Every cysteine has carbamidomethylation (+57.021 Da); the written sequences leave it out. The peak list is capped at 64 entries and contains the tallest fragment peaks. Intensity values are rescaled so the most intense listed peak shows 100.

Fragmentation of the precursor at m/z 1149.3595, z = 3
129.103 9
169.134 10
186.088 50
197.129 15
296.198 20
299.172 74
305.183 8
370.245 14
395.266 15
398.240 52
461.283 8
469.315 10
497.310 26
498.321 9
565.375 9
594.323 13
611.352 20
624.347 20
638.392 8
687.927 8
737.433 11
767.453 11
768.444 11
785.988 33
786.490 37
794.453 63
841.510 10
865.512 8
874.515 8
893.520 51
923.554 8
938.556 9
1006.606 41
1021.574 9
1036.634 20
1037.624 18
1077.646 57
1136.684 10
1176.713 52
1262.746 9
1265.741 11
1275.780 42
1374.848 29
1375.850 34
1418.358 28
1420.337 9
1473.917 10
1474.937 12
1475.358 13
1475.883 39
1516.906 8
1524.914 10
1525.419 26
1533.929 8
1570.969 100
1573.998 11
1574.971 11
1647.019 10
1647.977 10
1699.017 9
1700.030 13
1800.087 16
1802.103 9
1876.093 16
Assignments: 305.183 y3 | 461.283 y4 | 624.347 y5 | 737.433 y6 | 794.453 y7 | 893.520 y8 | 1006.606 y9 | 1077.646 y10 | 1176.713 y11 | 1275.780 y12 | 638.392 y12^2 | 1374.848 y13 | 687.927 y13^2 | 1473.917 y14 | 1570.969 y15 | 785.988 y15^2 | 1699.017 y16 | 1800.087 y17 | 1418.358 y27^2 | 1524.914 y29^2 | 186.088 b2 | 299.172 b3 | 398.240 b4 | 497.310 b5 | 611.352 b6 | 1021.574 b10 | 1262.746 b12 | 767.453 b15^2 | 874.515 b17^2 | 1876.093 b18 | 938.556 b18^2 | 129.103 y1-H2O | 841.510 y16-NH3^2 | 594.323 b6-NH3 | 865.512 b17-H2O^2 | 370.245 a4 | 469.315 a5 | 169.134 int PV-CO | 197.129 int PV | 296.198 int PVV | 395.266 int PVVV | 565.375 int PVVVVA | 786.490 y15^2 iso1 | 1375.850 y13 iso1 | 1525.419 y29^2 iso1 | 1700.030 y16 iso1
Top candidate: GQLVVNPEALKILSAITQPVVVVAIVGLYRTGK
Reliability: near certain
PTMs: none; Error: +3.8 ppm; Protein: Guanylate-binding protein 2 (GBP2, P32456); Species: Homo sapiens; Order not fixed by the main ion series: G1-Q2, P7-L10, K11-I12, L13-A15, T31-K33

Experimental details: The sample material stems from Homo sapiens. Peptides were produced with trypsin as the protease. Tandem mass spectra were obtained by HCD.